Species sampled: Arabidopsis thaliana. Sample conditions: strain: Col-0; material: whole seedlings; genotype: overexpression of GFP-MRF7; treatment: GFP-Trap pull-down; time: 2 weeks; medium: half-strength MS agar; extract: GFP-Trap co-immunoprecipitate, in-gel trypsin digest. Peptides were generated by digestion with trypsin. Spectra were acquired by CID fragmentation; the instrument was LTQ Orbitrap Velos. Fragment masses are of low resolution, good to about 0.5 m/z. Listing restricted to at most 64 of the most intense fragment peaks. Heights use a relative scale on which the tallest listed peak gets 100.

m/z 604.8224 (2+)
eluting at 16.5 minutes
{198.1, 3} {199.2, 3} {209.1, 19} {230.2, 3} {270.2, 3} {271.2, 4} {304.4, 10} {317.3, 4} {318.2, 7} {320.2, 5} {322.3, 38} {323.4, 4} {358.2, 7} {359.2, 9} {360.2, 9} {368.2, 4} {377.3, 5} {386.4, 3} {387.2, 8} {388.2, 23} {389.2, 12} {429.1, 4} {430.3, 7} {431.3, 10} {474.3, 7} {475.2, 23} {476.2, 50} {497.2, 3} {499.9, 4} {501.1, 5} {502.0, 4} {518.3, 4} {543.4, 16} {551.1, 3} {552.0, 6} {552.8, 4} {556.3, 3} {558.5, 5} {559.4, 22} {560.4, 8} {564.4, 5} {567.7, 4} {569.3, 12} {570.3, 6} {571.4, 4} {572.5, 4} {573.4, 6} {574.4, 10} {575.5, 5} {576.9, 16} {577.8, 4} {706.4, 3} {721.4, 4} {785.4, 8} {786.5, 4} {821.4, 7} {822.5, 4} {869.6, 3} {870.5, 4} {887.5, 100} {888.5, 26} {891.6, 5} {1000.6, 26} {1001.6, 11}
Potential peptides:
1. AHLPTSVNANGK: 99%
PTMs: none
Calculated monoisotopic mass: 1207.6309 Da
Mass error: -0.6 ppm
Neutral mass: 1207.630 Da
Residues whose order the peaks leave open: P4-V7, N10-K12
Peak assignments:
  209.1 b2
  304.4 b6(2+) or b3-H2O
  318.2 y3
  322.3 b3
  389.2 y4
  569.3 y11(2+)
  706.4 b7
  869.6 y9-H2O
  870.5 y9-NH3
  887.5 y9
  888.5 y9 M+1
  891.6 b9
  1000.6 y10
  1001.6 y10 M+1